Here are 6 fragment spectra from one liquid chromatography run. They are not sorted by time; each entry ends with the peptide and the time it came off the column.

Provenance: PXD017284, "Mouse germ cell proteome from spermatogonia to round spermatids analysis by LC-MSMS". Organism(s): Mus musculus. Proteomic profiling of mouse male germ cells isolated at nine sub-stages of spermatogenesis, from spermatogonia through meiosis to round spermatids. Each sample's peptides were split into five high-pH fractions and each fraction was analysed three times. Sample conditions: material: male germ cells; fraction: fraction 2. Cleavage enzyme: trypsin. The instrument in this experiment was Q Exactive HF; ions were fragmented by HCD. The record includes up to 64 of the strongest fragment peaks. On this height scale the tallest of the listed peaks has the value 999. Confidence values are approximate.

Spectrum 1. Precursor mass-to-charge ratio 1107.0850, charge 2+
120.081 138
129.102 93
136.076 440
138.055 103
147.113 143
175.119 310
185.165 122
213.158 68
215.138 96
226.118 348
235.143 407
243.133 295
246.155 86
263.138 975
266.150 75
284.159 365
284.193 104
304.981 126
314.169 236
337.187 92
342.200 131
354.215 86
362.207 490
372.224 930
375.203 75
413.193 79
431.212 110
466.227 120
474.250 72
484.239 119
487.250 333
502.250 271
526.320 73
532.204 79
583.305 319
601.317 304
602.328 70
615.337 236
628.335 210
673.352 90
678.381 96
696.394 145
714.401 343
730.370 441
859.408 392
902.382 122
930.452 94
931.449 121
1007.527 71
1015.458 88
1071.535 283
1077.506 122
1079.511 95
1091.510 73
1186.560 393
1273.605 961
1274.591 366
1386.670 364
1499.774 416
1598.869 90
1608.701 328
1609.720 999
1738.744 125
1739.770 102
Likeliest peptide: ISTLEAVLISN[Deamidated]NQVGSVDPQK
Conf.: 95%
Peak annotations: y1-H2O (129.102), y1 (147.113), b3-H2O (284.159), int LEA (314.169), y3-H2O (354.215), y3 (372.224), int STLE (431.212), y4 (487.250), b6 (615.337), y6 (673.352), b7-H2O (696.394), b7 (714.401), y7 (730.370), y10 (1071.535), y11 (1186.560), y12 (1273.605), y13 (1386.670), y14 (1499.774), y15 (1598.869)
Recorded at 73.5 min

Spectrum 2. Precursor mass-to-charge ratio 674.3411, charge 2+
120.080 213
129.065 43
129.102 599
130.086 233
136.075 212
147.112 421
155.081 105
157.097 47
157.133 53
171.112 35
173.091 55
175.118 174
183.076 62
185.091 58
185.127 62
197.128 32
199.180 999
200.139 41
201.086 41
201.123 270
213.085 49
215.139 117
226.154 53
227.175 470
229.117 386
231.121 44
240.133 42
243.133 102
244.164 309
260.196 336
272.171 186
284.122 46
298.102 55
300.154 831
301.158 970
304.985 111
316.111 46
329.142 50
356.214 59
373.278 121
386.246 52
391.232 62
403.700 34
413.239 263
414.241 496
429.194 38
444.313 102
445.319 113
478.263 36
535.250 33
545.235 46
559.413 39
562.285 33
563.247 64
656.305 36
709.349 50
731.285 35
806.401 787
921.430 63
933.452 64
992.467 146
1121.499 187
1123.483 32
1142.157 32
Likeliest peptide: LLEADPSGSSFPK
Conf.: 99%
Peak annotations: imm. F (120.080), y1-H2O (129.102), y1-NH3 (130.086), y1 (147.112), a2 (199.180), y2-H2O (226.154), b2 (227.175), y2 (244.164), int ADP (284.122), int EAD-H2O (298.102), int EAD (316.111), int PSGS (329.142), b3 (356.214), y3 (391.232), y8²⁺ (403.700), int LEAD (429.194), y4 (478.263), int PSGSSF (563.247), y7 (709.349), y8 (806.401), y9 (921.430), y10 (992.467), y11 (1121.499)
Recorded at 46.6 min

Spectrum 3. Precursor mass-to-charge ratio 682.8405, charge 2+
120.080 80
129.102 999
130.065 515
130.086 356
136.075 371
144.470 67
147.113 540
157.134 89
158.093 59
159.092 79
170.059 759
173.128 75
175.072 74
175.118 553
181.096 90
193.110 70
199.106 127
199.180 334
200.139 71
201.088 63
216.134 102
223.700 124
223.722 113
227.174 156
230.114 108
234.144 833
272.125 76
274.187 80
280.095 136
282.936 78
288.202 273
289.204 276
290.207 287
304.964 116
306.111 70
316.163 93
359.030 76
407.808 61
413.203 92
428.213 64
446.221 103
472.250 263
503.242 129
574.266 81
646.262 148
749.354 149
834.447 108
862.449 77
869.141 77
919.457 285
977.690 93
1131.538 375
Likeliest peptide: RLSDYNIGPN[Deamidated]SK
Conf.: 99%
Peak annotations: y1-H2O (129.102), y1-NH3 (130.086), imm. Y (136.075), y1 (147.113), y2-H2O (216.134), y2 (234.144), y4-H2O (428.213), y4 (446.221), b4 (472.250), y5 (503.242), b6 (749.354), a7 (834.447), b7 (862.449), b8 (919.457), b10 (1131.538)
Recorded at 32.7 min

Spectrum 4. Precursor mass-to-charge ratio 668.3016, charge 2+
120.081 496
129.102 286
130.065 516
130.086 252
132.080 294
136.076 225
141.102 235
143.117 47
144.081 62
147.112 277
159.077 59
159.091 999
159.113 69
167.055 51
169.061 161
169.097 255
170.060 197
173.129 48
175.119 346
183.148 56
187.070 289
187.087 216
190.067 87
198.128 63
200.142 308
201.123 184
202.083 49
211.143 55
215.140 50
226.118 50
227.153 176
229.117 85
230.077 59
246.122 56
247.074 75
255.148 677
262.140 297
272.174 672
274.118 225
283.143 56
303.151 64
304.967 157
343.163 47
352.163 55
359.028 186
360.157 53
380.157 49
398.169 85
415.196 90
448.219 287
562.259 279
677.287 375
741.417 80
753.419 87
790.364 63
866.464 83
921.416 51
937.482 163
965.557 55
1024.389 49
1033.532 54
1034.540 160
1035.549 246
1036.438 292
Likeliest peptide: WLDMLN[Deamidated]NWDK
Conf.: 95%
Lower-ranked matches: WLDMLNN[Deamidated]WDK 5%
The peaks do not settle the modification site.
Peak annotations for the first candidate: y1-H2O (129.102), y1-NH3 (130.086), y1 (147.112), imm. W (159.091), y2 (262.140), a2 (272.174), int LN[Deamidated]N (343.163), int LDM (360.157), b3 (415.196), y3 (448.219), y4 (562.259), y5 (677.287), y6 (790.364), y7 (921.416), y8 (1036.438)
Recorded at 78.3 min

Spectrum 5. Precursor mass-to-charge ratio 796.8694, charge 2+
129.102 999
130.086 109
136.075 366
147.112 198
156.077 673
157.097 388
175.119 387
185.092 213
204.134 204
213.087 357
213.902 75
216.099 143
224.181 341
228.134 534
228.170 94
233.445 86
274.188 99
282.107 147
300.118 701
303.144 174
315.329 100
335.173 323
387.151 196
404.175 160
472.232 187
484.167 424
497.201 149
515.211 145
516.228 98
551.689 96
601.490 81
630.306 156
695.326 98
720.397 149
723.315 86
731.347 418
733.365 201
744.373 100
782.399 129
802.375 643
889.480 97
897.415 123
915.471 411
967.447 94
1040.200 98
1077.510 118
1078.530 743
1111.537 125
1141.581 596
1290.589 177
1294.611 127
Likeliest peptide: SPDSQYLATGTHMGK
Conf.: 99%
Peak annotations: y1-H2O (129.102), y1-NH3 (130.086), imm. Y (136.075), y1 (147.112), a2 (157.097), b2 (185.092), y2 (204.134), int PD (213.087), int SQ (216.099), b3-H2O (282.107), b3 (300.118), y3 (335.173), b4 (387.151), y4 (472.232), b5-H2O (497.201), b5 (515.211), y6 (630.306), y7 (731.347), y9 (915.471), y10 (1078.530)
Recorded at 33.6 min

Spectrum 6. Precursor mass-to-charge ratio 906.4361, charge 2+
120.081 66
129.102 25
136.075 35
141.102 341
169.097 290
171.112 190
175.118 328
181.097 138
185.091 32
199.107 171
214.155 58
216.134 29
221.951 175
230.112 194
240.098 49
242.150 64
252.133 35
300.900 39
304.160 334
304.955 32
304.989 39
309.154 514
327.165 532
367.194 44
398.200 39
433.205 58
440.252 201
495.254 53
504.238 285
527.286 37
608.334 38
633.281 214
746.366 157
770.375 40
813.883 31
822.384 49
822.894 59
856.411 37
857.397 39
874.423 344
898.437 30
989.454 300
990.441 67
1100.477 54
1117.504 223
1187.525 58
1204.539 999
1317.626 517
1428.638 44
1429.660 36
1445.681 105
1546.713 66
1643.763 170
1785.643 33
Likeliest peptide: PAPTQLSQDQLEAEER
Conf.: 98%
Peak annotations: a2 (141.102), b2 (169.097), int PT-CO (171.112), y1 (175.118), int PT-H2O (181.097), int PT (199.107), int QL-CO (214.155), int TQ (230.112), int QL (242.150), y2 (304.160), int PTQ-H2O (309.154), int PTQ (327.165), b4 (367.194), int APTQ (398.200), y3 (433.205), b5 (495.254), y4 (504.238), b6 (608.334), y5 (633.281), y6 (746.366), y14-NH3²⁺ (813.883), y7-H2O (856.411), y7-NH3 (857.397), y7 (874.423), y8 (989.454), y9-NH3 (1100.477), y9 (1117.504), y10-NH3 (1187.525), y10 (1204.539), y11 (1317.626), y12 (1445.681), y13 (1546.713), y14 (1643.763)
Recorded at 84.3 min